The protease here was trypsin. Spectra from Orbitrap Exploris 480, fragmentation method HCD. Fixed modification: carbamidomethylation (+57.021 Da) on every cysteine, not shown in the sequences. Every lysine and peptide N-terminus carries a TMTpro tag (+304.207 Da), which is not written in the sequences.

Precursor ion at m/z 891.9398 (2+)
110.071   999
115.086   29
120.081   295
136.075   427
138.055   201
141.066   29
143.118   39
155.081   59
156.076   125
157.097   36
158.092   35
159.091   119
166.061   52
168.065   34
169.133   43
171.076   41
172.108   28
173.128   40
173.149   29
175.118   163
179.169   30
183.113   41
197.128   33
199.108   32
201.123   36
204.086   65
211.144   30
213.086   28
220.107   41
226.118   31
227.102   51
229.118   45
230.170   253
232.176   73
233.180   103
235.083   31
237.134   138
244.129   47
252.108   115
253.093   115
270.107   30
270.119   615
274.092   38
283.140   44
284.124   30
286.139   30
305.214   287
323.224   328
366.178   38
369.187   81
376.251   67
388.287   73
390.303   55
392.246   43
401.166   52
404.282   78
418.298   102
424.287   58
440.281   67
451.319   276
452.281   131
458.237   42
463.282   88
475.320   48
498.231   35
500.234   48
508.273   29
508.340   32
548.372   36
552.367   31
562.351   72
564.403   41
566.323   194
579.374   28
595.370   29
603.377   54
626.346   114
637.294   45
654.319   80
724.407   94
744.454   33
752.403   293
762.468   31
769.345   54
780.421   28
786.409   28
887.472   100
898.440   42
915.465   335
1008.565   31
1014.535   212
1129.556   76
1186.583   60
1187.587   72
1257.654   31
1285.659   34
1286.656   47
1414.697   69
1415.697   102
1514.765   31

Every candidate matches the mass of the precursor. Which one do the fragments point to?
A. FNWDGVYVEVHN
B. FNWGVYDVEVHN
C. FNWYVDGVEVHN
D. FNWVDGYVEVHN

FNWYVDGVEVHN (C). Matched b and y ions per candidate: 9 for A, 9 for B, 14 for C and 9 for D.

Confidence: high
Peak labels:
110.071	immonium H
120.081	immonium F
136.075	immonium Y
157.097	internal GV
159.091	immonium W
201.123	internal VE-CO
229.118	internal VE
237.134	internal VH
252.108	y2-H2O
253.093	y2-NH3
270.119	y2
286.139	internal GVE
305.214	cleaved tag
366.178	internal EVH
369.187	y3
401.166	internal DGVE
424.287	a1
452.281	b1
498.231	y4
566.323	b2
637.294	y6-NH3
654.319	y6
724.407	a3
752.403	b3
769.345	y7
887.472	a4
898.440	b4-NH3
915.465	b4
1014.535	b5
1129.556	b6
1186.583	b7
1187.587	b7 13C
1257.654	a8
1285.659	b8
1286.656	b8 13C
1414.697	b9
1415.697	b9 13C